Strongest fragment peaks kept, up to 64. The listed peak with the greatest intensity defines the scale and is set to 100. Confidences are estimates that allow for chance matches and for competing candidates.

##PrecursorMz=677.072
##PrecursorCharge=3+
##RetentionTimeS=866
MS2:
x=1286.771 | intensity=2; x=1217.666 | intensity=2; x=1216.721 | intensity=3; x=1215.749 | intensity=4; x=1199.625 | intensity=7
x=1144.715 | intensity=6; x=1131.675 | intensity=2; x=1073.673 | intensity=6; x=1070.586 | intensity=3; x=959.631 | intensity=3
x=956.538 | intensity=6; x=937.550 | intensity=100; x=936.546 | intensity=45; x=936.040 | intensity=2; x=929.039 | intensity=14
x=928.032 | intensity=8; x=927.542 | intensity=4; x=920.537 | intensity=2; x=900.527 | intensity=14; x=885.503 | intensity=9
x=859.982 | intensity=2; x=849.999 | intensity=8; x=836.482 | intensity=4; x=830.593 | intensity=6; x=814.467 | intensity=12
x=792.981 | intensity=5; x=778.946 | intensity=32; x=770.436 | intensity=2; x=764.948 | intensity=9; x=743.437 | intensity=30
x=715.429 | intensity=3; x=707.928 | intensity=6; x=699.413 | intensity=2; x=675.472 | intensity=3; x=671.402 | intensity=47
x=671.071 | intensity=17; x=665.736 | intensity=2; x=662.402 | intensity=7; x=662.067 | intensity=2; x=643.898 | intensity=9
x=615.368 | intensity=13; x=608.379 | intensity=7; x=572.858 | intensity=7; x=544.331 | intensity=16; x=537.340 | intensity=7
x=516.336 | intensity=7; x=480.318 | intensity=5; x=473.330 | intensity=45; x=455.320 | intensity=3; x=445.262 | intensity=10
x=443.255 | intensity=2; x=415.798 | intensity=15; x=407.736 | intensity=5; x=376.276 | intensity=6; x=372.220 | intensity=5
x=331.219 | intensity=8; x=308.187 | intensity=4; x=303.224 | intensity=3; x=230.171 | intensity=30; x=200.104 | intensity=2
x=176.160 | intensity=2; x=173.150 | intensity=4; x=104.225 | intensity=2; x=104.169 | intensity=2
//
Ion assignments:
| m/z | ion |
|---|---|
| 671.402 | prec-17^3 |
| 473.330 | y2 |
| 778.946 | b11^2 |
| 230.171 | intact tag |
| 671.071 | prec-18^3 |
| 544.331 | b3 |
| 415.798 | y3^2 |
| 615.368 | b4 |
| 814.467 | b6 |
| 445.262 | b2 |
| 643.898 | y8^2 |
| 885.503 | b7 |
| 849.999 | y12^2 |
| 331.219 | b1 |
| 516.336 | a3 |
| 608.379 | y7^2 |
| 1199.625 | b10 |
| 572.858 | y6^2 |
| 537.340 | y5^2 |
| 707.928 | y9^2 |
| 1073.673 | y5 |
| 830.593 | y3 |
| 376.276 | y1 |
| 1144.715 | y6 |
| 956.538 | b8 |
| 480.318 | y4^2 |
| 792.981 | y11^2 |
| 1215.749 | y7 |
| 959.631 | y4 |
| 1070.586 | b9 |
| 303.224 | a1 |
| 455.320 | y2-18 |
| 200.104 | internal-AQ |
| 699.413 | y9-17^2 |
| 770.436 | b11-17^2 |
What it could be:
1) (+229.16)-TNVAQAAANEK(+229.16)PK(+229.16) (confidence 0.99)
Modifications: a TMT 6/10/11-plex tag on the N-terminus, a TMT 6/10/11-plex tag on K11 and a TMT 6/10/11-plex tag on K13; Elemental formula: C80[13C]12H156N21[15N]3O26; Calculated mass: 2028.1936 Da; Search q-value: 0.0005; Order taken from the database: none

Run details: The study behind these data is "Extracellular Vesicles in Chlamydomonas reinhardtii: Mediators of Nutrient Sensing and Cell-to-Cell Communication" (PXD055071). The sample was taken from Chlamydomonas reinhardtii. Enzyme: trypsin. Note that the data were acquired on Orbitrap Fusion with HCD fragmentation.